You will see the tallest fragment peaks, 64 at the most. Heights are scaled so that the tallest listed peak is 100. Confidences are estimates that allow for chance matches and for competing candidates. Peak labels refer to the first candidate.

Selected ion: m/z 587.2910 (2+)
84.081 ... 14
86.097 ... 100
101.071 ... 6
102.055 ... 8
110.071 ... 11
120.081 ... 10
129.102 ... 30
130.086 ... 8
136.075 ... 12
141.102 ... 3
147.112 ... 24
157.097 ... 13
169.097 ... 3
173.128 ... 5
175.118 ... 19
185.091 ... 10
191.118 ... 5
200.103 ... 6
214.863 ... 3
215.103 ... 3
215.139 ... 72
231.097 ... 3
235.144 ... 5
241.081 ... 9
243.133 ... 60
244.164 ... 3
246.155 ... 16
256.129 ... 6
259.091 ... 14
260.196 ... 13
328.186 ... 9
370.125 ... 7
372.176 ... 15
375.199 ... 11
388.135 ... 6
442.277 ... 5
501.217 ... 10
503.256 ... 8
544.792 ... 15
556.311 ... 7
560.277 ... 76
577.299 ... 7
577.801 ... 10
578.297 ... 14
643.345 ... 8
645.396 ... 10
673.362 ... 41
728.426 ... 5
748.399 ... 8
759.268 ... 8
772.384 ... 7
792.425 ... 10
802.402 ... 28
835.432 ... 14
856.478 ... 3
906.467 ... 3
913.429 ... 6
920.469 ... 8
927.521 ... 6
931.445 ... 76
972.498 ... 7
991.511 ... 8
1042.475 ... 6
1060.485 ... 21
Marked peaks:
175.118: y1
246.155: y2
375.199: y3
503.256: y4
560.277: y5
673.362: y6
802.402: y7
931.445: y8
1060.485: y9
243.133: b2
372.176: b3
501.217: b4
913.429: y8-H2O
1042.475: y9-H2O
215.139: a2
231.097: internal-EE-CO
241.081: internal-EE-H2O
259.091: internal-EE
370.125: internal-EEE-H2O
388.135: internal-EEE
86.097: immonium L/I
101.071: immonium Q
102.055: immonium E
Putative peptide: IEEELGQEAR, very high, 99%
Mods: none | Formula: C48H80N14O20 | Intensity explained: 63% | Species: Nasonia vitripennis | Precursor neutral mass: 1172.567 Da

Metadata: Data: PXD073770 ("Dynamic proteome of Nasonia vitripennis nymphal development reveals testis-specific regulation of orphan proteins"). The origin of the sample is Nasonia vitripennis. Enzyme: trypsin. The mass spectrometer was Q Exactive HF.